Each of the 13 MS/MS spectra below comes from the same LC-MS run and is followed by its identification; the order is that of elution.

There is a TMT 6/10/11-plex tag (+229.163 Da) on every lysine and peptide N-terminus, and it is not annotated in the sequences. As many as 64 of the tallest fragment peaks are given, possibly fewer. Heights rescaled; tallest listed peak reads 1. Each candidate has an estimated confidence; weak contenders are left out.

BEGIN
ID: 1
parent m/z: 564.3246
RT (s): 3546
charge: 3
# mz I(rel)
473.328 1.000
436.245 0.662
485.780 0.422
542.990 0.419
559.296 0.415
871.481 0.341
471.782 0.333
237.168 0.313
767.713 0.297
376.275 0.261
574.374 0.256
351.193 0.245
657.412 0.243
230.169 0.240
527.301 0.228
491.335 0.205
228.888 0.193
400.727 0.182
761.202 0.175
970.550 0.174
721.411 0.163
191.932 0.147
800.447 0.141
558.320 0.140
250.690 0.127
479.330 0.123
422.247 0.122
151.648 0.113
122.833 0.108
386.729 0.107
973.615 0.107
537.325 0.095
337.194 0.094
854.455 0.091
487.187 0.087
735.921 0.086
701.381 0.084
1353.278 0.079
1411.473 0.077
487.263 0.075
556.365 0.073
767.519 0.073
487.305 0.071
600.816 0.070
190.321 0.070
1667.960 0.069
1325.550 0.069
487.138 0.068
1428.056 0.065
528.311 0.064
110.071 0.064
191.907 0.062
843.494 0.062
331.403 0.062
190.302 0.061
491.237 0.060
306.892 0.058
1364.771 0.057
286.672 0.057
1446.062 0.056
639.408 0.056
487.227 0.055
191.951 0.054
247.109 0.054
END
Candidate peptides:
* RGEEVAVM(ox)TPK, 0.99
Precursor error: +1.8 ppm
Bonds covered: 8 of 10
Matched peaks: 230.169 tag ion, 237.168 y2++, 247.109 int(VM(ox)), 286.672 b3++, 351.193 b4++, 376.275 y1, 400.727 b5++, 436.245 b6++, 473.328 y2, 485.780 b7++, 542.990 parent-CH4SO+++, 556.365 y3-H2O, 558.320 parent-H2O+++, 559.296 b8++, 574.374 y3, 600.816 b9-H2O++, 657.412 y4-CH4SO, 701.381 b4, 721.411 y4, 800.447 b5, 843.494 a6, 854.455 b6-NH3, 871.481 b6, 970.550 b7

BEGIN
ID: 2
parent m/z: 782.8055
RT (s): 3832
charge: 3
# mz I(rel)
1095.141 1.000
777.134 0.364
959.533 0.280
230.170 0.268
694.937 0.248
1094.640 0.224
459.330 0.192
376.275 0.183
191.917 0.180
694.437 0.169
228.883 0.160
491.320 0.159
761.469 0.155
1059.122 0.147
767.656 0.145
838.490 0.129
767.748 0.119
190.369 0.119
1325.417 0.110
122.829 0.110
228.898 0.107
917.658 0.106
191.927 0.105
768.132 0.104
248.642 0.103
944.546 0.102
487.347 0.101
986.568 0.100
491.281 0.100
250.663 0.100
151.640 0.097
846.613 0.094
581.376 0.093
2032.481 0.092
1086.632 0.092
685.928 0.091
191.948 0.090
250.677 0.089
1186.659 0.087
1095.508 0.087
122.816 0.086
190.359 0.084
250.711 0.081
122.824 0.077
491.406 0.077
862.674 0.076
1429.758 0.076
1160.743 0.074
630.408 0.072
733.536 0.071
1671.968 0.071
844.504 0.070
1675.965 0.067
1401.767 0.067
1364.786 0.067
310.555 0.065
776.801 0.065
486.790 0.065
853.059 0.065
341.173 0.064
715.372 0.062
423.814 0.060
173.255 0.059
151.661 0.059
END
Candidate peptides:
* AETERQEALATALKK, 0.90
Precursor error: +2.5 ppm
Bonds covered: 4 of 14
Matched peaks: 230.170 tag ion, 376.275 y1, 423.814 y3++, 459.330 y4++, 715.372 b11++, 733.536 y2, 776.801 parent-H2O+++, 777.134 parent-NH3+++, 846.613 y3, 917.658 y4, 1429.758 b11

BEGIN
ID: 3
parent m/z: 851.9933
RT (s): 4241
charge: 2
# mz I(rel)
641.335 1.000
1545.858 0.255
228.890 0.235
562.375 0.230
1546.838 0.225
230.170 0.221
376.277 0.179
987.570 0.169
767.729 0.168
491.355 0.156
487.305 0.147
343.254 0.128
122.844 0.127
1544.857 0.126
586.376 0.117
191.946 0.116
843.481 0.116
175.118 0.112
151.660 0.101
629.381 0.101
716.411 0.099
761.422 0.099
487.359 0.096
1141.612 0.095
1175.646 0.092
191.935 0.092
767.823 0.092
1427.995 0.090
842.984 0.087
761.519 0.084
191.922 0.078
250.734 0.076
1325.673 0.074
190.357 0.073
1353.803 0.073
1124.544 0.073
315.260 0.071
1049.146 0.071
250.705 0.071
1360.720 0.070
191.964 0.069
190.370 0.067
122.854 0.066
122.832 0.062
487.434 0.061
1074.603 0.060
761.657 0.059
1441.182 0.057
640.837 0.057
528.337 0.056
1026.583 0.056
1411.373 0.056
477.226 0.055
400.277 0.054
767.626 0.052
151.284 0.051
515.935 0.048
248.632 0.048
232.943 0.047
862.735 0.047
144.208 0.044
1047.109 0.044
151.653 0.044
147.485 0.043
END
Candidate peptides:
* LGQTSPAAADSVK, 0.99
Precursor error: +3.1 ppm
Bonds covered: 8 of 12
Matched peaks: 230.170 tag ion, 315.260 a1, 343.254 b1, 376.277 y1, 400.277 b2, 528.337 b3, 562.375 y3, 629.381 b4, 716.411 b5, 842.984 parent-H2O++, 843.481 parent-NH3++, 987.570 y8, 1026.583 b9, 1074.603 y9, 1141.612 b10, 1175.646 y10, 1360.720 y12

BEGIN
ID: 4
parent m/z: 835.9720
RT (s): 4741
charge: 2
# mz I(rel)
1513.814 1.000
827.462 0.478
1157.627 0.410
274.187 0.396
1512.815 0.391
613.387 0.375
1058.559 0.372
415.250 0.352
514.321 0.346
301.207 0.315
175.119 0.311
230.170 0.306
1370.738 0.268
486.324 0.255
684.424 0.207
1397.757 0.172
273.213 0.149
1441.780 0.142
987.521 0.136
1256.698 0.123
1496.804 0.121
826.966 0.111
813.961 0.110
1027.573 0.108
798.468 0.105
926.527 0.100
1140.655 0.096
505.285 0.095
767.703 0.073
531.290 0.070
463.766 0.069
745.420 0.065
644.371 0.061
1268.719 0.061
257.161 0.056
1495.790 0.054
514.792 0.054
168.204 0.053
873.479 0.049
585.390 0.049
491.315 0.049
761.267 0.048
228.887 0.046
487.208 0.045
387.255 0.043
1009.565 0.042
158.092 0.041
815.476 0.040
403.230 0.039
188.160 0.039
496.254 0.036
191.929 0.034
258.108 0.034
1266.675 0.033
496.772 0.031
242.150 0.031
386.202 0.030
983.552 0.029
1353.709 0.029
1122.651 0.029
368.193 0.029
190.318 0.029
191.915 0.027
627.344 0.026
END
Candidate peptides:
* ANVVANQTLQEVR, 0.99
Precursor error: -1.2 ppm
Bonds covered: 12 of 12
Matched peaks: 158.092 y1-NH3, 175.119 y1, 230.170 tag ion, 242.150 int(LQ), 257.161 y2-NH3, 258.108 int(QE), 273.213 a1, 274.187 y2, 301.207 b1, 386.202 y3-NH3, 387.255 a2, 403.230 y3, 415.250 b2, 486.324 a3, 514.321 b3, 531.290 y4, 585.390 a4, 613.387 b4, 627.344 y5-NH3, 644.371 y5, 684.424 b5, 745.420 y6, 798.468 b6, 826.966 parent-H2O++, 827.462 parent-NH3++, 873.479 y7, 926.527 b7, 987.521 y8, 1009.565 b8-H2O, 1027.573 b8, 1058.559 y9, 1122.651 b9-H2O, 1140.655 b9, 1157.627 y10, 1256.698 y11, 1268.719 b10, 1353.709 y12-NH3, 1370.738 y12, 1397.757 b11

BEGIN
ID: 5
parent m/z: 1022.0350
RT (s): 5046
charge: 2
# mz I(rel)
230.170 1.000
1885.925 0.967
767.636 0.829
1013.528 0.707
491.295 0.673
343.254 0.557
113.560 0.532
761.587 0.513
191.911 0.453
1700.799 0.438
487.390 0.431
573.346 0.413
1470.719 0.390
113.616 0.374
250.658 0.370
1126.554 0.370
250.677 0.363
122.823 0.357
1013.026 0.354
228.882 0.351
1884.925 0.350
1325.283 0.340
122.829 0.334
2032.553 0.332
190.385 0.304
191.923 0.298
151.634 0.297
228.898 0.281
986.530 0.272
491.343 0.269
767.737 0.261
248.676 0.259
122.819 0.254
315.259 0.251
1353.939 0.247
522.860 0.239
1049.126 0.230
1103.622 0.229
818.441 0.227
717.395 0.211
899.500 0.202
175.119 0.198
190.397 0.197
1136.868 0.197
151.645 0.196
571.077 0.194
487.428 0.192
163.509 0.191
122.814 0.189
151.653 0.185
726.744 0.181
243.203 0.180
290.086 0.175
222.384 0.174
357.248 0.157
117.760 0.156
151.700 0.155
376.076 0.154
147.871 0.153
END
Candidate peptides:
* ITEGSTVSVNYVSGSSAR, 0.90
Precursor error: +3.5 ppm
Bonds covered: 7 of 17
Matched peaks: 175.119 y1, 230.170 tag ion, 315.259 a1, 343.254 b1, 573.346 b3, 717.395 b5, 818.441 b6, 899.500 b7-H2O, 986.530 b8-H2O, 1013.026 parent-H2O++, 1013.528 parent-NH3++, 1103.622 b9, 1126.554 y11, 1470.719 y15, 1700.799 y17

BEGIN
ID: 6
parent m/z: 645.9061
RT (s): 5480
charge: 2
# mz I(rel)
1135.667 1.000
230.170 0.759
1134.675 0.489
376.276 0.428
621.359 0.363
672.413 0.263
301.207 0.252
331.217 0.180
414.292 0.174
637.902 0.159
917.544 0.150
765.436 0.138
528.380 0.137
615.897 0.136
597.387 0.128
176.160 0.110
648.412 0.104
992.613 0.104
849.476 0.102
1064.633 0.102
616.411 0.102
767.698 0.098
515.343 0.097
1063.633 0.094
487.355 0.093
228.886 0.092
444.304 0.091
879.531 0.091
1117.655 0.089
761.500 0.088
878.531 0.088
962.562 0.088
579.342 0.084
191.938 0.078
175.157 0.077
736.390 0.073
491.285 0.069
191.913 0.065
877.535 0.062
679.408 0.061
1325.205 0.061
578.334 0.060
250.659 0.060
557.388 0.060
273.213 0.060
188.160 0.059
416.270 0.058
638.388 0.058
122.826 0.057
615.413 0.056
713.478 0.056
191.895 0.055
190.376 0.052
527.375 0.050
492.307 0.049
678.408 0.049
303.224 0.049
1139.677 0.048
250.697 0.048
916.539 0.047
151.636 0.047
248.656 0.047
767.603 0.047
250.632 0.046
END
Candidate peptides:
* ALLSVSDK, 0.90
Precursor error: +1.2 ppm
Bonds covered: 5 of 7
Matched peaks: 230.170 tag ion, 273.213 a1, 301.207 b1, 376.276 y1, 414.292 b2, 527.375 b3, 578.334 y3, 713.478 b5
Apparently also in the isolation window: TILDGGMK, charge 2, m/z 646.89; its peaks: 444.304 b2, 557.388 b3, 621.359 y4, 672.413 b4, 736.390 y5, 849.476 y6

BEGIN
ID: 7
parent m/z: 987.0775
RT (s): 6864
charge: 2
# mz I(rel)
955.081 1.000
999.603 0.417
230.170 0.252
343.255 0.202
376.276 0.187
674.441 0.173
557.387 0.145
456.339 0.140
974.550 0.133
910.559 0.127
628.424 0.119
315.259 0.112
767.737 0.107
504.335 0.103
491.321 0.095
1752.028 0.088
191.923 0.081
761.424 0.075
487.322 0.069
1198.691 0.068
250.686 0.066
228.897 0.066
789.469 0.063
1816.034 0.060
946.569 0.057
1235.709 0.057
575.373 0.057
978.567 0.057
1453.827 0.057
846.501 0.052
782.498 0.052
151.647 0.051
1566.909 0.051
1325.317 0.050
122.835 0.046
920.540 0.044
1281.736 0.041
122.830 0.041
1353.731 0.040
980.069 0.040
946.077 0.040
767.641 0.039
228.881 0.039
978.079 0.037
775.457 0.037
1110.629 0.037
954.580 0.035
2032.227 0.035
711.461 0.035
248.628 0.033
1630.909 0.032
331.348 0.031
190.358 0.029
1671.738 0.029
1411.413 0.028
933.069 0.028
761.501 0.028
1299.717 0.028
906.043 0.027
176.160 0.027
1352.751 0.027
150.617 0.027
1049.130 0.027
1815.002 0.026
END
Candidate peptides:
* ILTAM(ox)AQPLDVAQK, 0.99
Precursor error: -1.4 ppm
Bonds covered: 12 of 13
Matched peaks: 230.170 tag ion, 315.259 a1, 343.255 b1, 376.276 y1, 456.339 b2, 504.335 y2, 557.387 b3, 575.373 y3, 628.424 b4, 674.441 y4, 711.461 b5-CH4SO, 775.457 b5, 782.498 b6-CH4SO, 789.469 y5, 846.501 b6, 910.559 b7-CH4SO, 955.081 parent-CH4SO++, 974.550 b7, 978.079 parent-H2O++, 978.567 parent-NH3++, 999.603 y7, 1110.629 y8-NH3, 1198.691 y9, 1281.736 y10-CH4SO, 1299.717 b10, 1453.827 y12-CH4SO, 1566.909 y13-CH4SO, 1630.909 y13

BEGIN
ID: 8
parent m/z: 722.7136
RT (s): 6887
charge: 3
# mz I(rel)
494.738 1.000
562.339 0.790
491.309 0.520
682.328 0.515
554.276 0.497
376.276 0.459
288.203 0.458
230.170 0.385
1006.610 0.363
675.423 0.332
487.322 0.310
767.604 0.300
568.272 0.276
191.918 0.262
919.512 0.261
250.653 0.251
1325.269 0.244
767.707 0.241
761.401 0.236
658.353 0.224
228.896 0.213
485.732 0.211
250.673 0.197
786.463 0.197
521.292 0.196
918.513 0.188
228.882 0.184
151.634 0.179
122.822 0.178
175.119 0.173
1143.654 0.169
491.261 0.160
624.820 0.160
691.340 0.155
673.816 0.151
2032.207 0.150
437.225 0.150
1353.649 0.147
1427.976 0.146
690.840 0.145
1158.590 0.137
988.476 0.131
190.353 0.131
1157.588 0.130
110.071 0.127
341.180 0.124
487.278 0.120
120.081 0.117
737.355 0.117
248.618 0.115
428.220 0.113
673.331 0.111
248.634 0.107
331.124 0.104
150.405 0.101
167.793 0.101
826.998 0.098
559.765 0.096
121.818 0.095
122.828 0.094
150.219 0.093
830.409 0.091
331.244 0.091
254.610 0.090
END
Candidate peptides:
* QYHTNDFLDQLADK, 0.99
Precursor error: +1.4 ppm
Bonds covered: 10 of 13
Matched peaks: 110.071 imm(H), 120.081 imm(F), 230.170 tag ion, 331.124 int(TND), 376.276 y1, 428.220 b5-H2O++, 437.225 b5++, 485.732 b6-H2O++, 494.738 b6++, 521.292 b2, 559.765 b7-NH3++, 562.339 y3, 568.272 b7++, 624.820 b8++, 658.353 b3, 673.816 b9-NH3++, 675.423 y4, 682.328 b9++, 737.355 b10-H2O++, 786.463 y5-NH3, 918.513 y6, 988.476 b6

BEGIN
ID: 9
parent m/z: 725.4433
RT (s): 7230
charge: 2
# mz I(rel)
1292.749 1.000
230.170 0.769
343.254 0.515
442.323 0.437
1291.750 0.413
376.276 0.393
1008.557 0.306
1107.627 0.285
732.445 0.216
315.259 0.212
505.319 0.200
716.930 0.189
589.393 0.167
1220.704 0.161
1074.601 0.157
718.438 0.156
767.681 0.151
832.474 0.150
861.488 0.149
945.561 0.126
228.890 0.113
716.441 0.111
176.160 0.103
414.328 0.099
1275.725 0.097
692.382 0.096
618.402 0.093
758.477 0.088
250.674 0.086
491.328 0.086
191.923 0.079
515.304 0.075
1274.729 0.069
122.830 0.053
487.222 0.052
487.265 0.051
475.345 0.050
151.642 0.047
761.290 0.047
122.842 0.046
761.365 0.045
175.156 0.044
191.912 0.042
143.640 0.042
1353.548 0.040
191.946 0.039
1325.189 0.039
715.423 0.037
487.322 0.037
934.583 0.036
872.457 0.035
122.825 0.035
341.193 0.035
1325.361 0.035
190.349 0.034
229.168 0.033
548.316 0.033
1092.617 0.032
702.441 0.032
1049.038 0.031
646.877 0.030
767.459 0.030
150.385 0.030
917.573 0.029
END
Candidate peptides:
* LVFENLEK, 0.99
Precursor error: +5.2 ppm
Bonds covered: 7 of 7
Matched peaks: 230.170 tag ion, 315.259 a1, 343.254 b1, 376.276 y1, 414.328 a2, 442.323 b2, 505.319 y2, 589.393 b3, 618.402 y3, 715.423 y4-NH3, 716.441 parent-H2O++, 716.930 parent-NH3++, 718.438 b4, 732.445 y4, 832.474 b5, 861.488 y5, 945.561 b6, 1008.557 y6, 1074.601 b7, 1107.627 y7

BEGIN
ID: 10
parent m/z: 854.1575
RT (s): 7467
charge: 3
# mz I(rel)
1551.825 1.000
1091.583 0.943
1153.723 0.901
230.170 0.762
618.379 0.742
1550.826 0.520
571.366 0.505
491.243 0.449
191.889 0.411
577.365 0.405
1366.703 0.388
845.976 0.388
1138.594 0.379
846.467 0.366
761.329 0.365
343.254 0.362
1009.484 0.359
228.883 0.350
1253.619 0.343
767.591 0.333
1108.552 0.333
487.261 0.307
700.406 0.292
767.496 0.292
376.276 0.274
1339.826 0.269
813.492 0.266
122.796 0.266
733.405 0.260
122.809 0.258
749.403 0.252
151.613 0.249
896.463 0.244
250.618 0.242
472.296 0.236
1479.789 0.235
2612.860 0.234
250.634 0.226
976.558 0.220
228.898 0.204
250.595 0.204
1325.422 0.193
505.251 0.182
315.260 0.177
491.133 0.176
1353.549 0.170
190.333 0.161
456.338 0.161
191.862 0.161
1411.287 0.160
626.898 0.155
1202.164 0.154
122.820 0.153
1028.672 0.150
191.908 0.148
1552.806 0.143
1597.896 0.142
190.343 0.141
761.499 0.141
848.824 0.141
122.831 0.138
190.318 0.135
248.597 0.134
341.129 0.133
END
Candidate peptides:
* EIYNMEVISVPTNKPVIR, 0.85
Precursor error: +0.3 ppm
Bonds covered: 7 of 17
Matched peaks: 230.170 tag ion, 472.296 b2, 577.365 y8++, 626.898 y9++, 749.403 b4, 1009.484 b6, 1108.552 b7, 1153.723 y8, 1339.826 y10

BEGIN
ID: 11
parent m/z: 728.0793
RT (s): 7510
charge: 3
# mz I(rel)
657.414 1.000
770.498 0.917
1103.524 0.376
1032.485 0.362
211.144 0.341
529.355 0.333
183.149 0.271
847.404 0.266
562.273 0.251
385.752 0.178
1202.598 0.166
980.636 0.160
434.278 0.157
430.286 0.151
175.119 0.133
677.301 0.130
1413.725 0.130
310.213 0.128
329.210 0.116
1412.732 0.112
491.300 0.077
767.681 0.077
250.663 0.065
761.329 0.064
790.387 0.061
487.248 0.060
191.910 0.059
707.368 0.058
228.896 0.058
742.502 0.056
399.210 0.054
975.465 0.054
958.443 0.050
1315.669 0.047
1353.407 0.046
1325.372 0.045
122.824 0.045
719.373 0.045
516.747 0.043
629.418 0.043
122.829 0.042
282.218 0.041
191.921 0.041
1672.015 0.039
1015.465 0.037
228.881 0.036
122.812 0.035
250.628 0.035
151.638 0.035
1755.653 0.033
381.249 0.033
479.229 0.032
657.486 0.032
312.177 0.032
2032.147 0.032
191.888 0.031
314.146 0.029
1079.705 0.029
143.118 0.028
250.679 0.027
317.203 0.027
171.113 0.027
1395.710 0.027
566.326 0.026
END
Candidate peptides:
* SLVQIPLVAGQGIDYSHR, 0.99
Precursor error: +2.4 ppm
Bonds covered: 17 of 17
Matched peaks: 143.118 int(VA-CO), 171.113 int(VA), 175.119 y1, 183.149 int(IP-CO), 211.144 int(IP), 310.213 int(PLV), 312.177 y2, 314.146 int(AGQG), 317.203 b1, 381.249 int(PLVA), 399.210 y3, 430.286 b2, 479.229 y8-H2O++, 516.747 y9++, 529.355 b3, 562.273 y4, 566.326 int(PLVAGQ), 629.418 a4, 657.414 b4, 677.301 y5, 742.502 a5, 770.498 b5, 790.387 y6, 847.404 y7, 958.443 y8-NH3, 975.465 y8, 980.636 b7, 1015.465 y9-NH3, 1032.485 y9, 1079.705 b8, 1103.524 y10, 1202.598 y11, 1315.669 y12, 1395.710 y13-NH3, 1412.732 y13, 1413.725 y13 M+1

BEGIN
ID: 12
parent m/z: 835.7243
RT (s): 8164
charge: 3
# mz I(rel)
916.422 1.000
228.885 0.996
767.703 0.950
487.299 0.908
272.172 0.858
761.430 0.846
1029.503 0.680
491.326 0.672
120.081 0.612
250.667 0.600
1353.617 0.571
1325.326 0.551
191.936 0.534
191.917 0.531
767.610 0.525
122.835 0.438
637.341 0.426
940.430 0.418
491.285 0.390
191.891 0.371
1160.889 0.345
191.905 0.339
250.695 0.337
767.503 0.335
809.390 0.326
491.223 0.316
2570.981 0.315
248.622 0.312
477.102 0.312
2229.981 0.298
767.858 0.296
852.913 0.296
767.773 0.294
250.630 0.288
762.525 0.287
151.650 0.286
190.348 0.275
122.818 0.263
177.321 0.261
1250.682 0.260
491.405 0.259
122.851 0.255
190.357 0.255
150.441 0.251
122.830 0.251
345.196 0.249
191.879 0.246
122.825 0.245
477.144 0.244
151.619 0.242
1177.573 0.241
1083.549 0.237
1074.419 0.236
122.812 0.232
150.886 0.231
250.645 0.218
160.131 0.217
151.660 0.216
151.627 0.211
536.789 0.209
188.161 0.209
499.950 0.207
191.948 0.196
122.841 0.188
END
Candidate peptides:
* DAEQADGIFEM(ox)LMGDHVEPR, 0.90
Precursor error: -0.2 ppm
Bonds covered: 8 of 19
Matched peaks: 120.081 imm(F), 250.645 y4++, 272.172 y2, 345.196 b1, 637.341 y5, 809.390 y7, 916.422 b7, 940.430 y8, 1029.503 b8

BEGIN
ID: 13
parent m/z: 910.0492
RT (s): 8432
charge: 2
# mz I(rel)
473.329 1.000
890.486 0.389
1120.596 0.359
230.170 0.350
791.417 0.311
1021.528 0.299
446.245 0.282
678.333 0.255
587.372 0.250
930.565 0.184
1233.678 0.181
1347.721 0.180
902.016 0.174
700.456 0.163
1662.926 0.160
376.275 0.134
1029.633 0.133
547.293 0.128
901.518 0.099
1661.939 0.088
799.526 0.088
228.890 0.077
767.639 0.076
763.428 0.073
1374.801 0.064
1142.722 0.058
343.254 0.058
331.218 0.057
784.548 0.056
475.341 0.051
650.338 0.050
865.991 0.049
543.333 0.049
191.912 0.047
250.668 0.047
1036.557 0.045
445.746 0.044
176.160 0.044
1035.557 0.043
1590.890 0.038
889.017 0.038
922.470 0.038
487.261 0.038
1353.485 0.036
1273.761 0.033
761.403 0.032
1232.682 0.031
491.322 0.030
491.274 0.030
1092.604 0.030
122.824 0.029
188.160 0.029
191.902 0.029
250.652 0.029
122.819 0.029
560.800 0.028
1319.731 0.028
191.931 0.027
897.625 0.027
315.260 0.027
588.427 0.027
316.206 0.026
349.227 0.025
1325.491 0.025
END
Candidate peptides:
* IAEYTDLPVIVK, 0.90
Precursor error: -3.8 ppm
Bonds covered: 7 of 11
Matched peaks: 230.170 tag ion, 315.260 a1, 343.254 b1, 376.275 y1, 475.341 y2, 543.333 b3, 588.427 y3, 784.548 y5, 897.625 y6, 922.470 b6, 1035.557 b7, 1036.557 b7 M+1

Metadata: The sample derives from Lacticaseibacillus rhamnosus. Vesicles lysed in 8 M urea, reduced with DTT, alkylated with iodoacetamide, trypsin digested, C18 desalted, TMT 6-plex labelled and pooled; nano-LC on PepMap C18 50 cm, 180 min gradient, Orbitrap Exploris 480. Sample conditions: strain: BS-Pro-8 (KCTC 15876BP); material: bacterial vesicles (extracellular vesicles and cell-derived vesicles, pooled); method: TMT 6-plex, nano-LC C18, Orbitrap Exploris 480; tmt channels: extracellular vesicles and cell-derived vesicles. Peptides were generated by digestion with trypsin. Fragmentation was carried out by HCD.